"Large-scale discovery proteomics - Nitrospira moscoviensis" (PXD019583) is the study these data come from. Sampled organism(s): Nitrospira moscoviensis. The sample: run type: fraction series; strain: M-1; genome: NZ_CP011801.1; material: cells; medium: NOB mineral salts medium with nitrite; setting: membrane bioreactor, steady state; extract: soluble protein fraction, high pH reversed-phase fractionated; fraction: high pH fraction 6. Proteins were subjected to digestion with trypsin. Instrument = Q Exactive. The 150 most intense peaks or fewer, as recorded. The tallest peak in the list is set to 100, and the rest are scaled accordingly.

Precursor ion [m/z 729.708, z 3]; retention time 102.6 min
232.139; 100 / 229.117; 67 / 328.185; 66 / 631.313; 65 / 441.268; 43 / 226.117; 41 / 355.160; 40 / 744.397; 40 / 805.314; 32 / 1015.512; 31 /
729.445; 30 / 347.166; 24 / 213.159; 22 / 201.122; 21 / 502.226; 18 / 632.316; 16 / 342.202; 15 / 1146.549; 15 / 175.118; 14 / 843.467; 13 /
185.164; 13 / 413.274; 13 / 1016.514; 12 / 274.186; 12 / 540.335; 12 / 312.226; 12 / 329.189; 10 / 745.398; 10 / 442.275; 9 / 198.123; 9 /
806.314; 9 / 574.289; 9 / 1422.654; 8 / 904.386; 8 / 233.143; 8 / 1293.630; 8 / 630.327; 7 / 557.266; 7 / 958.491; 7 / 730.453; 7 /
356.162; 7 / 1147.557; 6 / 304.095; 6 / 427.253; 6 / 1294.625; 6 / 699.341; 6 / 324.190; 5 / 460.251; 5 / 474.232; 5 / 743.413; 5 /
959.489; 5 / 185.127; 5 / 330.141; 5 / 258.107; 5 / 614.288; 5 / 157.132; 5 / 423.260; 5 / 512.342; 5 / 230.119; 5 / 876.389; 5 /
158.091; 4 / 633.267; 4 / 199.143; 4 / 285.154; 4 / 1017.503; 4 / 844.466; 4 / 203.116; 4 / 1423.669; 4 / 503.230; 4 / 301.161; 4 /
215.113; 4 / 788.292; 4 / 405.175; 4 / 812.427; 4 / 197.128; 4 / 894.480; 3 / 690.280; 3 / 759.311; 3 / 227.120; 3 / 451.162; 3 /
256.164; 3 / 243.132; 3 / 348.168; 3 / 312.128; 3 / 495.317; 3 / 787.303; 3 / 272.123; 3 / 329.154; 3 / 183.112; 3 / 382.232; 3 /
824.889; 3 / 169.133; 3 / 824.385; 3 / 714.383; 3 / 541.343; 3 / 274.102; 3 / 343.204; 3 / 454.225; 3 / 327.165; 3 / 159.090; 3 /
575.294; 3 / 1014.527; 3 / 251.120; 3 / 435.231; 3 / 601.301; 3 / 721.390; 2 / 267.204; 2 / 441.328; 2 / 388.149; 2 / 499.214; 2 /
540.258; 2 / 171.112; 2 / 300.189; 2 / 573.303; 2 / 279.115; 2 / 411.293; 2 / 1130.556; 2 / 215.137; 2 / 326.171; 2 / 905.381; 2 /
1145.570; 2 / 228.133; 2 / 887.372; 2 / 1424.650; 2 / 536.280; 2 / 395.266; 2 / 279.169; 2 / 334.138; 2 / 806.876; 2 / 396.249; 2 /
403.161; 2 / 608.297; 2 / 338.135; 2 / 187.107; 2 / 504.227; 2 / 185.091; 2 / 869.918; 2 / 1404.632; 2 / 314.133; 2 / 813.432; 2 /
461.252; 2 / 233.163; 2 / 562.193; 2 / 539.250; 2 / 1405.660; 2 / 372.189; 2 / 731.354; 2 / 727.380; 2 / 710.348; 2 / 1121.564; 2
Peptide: VEVLVPQEFMGDVIGNLN[Deamidated]GR
Certainty: high
Chemical formula: C96H155N25O31S; Matched intensity: 77%; Protein's organism: Nitrospira moscoviensis; Measured neutral mass: 2186.102 Da; Order taken from the database: V1-E2, P6-Q7
Fragment matches: 175.118 = y1 | 232.139 = y2 | 347.166 = y3 | 460.251 = y4 | 574.289 = y5 | 631.313 = y6 | 744.397 = y7 | 843.467 = y8 | 958.491 = y9 | 1015.512 = y10 | 1146.549 = y11 | 1293.630 = y12 | 1422.654 = y13 | 824.385 = y15++ | 229.117 = b2 | 328.185 = b3 | 441.268 = b4 | 540.335 = b5 | 894.480 = b8 | 158.091 = y1-NH3 | 215.113 = y2-NH3 | 329.154 = y3-H2O | 330.141 = y3-NH3 | 557.266 = y5-NH3 | 614.288 = y6-NH3 | 423.260 = b4-H2O | 201.122 = a2 | 300.189 = a3 | 413.274 = a4 | 512.342 = a5 | 169.133 = internal-VP-CO | 171.112 = internal-IG | 185.164 = internal-VL-CO | 197.128 = internal-VP | 198.123 = internal-PQ-CO | 213.159 = internal-VL | 226.117 = internal-PQ | 228.133 = internal-NL | 251.120 = internal-FM-CO | 258.107 = internal-QE | 272.123 = internal-GDV | 279.115 = internal-FM | 285.154 = internal-IGN | 304.095 = internal-MGD | 312.226 = internal-VLV | 324.190 = internal-EVL-H2O | 342.202 = internal-EVL | 355.160 = internal-PQE | 403.161 = internal-MGDV | 405.175 = internal-QEF | 451.162 = internal-FMGD | 454.225 = internal-VPQE | 502.226 = internal-PQEF | 633.267 = internal-PQEFM | 227.120 = internal-PQ isotope | 230.119 = b2 isotope | 233.143 = y2 isotope | 329.189 = b3 isotope | 343.204 = internal-EVL isotope | 348.168 = y3 isotope | 356.162 = internal-PQE isotope | 442.275 = b4 isotope | 461.252 = y4 isotope | 503.230 = internal-PQEF isotope | 541.343 = b5 isotope | 575.294 = y5 isotope | 632.316 = y6 isotope | 745.398 = y7 isotope | 824.889 = y15++ isotope | 844.466 = y8 isotope | 959.489 = y9 isotope | 1016.514 = y10 isotope | 1147.557 = y11 isotope | 1294.625 = y12 isotope | 1423.669 = y13 isotope